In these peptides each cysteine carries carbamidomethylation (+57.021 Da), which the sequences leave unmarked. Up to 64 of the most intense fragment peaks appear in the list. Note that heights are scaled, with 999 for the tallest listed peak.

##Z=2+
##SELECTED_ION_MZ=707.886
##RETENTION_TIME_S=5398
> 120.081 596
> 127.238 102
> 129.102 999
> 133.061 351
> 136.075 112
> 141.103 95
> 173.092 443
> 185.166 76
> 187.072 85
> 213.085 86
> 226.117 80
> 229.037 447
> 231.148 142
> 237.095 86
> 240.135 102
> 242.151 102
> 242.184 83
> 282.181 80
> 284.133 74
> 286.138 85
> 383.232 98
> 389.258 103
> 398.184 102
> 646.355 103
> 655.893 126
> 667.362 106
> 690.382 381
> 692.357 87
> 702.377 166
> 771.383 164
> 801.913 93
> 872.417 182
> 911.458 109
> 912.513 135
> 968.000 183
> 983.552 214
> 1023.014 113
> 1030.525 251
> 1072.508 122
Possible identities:
#1 KLFPDTPLALDAN | 90%
Modifications: none
Formula: C65H103N15O20
Cleavages seen: 6 of 12
Source protein: Interleukin enhancer-binding factor 3 (ILF3, Q12906)
Order not fixed by the main ion series: K1-L2, P4-T6, P7-L8, L10-A12
Peak labels: 120.081 (F immonium); 133.061 (y1); 187.072 (y2-17); 242.184 (b2); 282.181 (internal PLA); 389.258 (b3); 702.377 (b6); 911.458 (y9-18); 912.513 (b8); 983.552 (b9)

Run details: In terms of species, the sample is from Homo sapiens. Sample conditions: material: frontal cortex; clinical group: Alzheimer's disease. Digest: Lys-N. MS instrument: Orbitrap Eclipse | fragmentation: HCD.